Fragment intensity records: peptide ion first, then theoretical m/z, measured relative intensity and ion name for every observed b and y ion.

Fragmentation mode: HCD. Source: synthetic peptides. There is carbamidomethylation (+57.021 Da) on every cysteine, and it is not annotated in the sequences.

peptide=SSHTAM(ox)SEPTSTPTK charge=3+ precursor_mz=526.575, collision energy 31
147.113 24 y1
175.071 10 b2
242.611 6 b5^2+
248.160 14 y2
312.130 42 b3
316.129 48 b6^2+
345.213 214 y3
359.645 62 b7^2+
366.200 435 y7^2+
413.178 48 b4
424.166 24 b8^2+
446.261 33 y4
484.215 99 b5
533.293 106 y5
631.250 202 b6
634.341 147 y6
718.282 156 b7
731.393 999 y7
847.325 97 b8
860.436 6 y8
947.468 15 y9

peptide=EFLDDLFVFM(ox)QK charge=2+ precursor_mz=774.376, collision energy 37
147.113 122 y1
275.171 416 y2
277.118 886 b2
390.202 54 b3
422.207 781 y3
569.275 999 y4
620.256 76 b5
668.344 465 y5
815.412 369 y6
880.409 11 b7
928.496 103 y7
1043.523 73 y8
1158.550 109 y9
1271.634 40 y10

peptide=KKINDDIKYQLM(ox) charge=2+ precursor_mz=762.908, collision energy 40
166.053 999 y1
257.197 298 b2
279.137 496 y2
370.281 196 b3
407.196 25 y3
484.324 32 b4
559.814 47 b9^2+
570.259 49 y4
599.351 92 b5
623.843 18 b10^2+
698.354 82 y5
714.378 191 b6
811.438 32 y6
827.462 234 b7
926.465 19 y7
955.557 61 b8
1118.620 38 b9

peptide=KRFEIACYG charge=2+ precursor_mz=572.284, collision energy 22
239.103 429 y2
285.203 23 b2
399.133 249 y3
453.237 634 b7^2+
470.170 85 y4
534.768 999 b8^2+
561.314 76 b4
583.254 40 y5
674.398 223 b5
745.436 340 b6
905.466 365 b7
1015.467 41 y8

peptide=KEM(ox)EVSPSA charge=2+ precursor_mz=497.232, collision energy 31
177.087 156 y2
274.140 839 y3
361.172 359 y4
534.223 164 b4
633.291 399 b5
720.323 999 b6

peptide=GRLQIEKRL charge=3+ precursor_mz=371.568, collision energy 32
132.102 48 y1
214.130 359 b2
228.140 29 b4^2+
273.174 13 y4^2+
288.203 122 y2
327.214 331 b3
329.716 14 y5^2+
393.745 11 y6^2+
416.298 620 y3
455.272 999 b4
545.341 769 y4
568.357 84 b5
658.425 165 y5
697.399 19 b6
786.483 12 y6

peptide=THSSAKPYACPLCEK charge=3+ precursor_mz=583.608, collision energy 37
147.113 160 y1
239.114 985 b2
276.155 80 y2
323.665 41 y5^2+
326.146 151 b3
355.185 22 b7^2+
403.680 15 y6^2+
413.178 45 b4
436.186 447 y3
436.717 15 b8^2+
472.235 24 b9^2+
484.215 95 b5
549.270 108 y4
552.251 133 b10^2+
569.257 117 y9^2+
600.777 18 b11^2+
612.310 48 b6
633.305 54 y10^2+
646.323 999 y5
657.319 14 b12^2+
755.855 54 y13^2+
806.354 307 y6
877.391 383 y7
1040.454 209 y8
1137.507 651 y9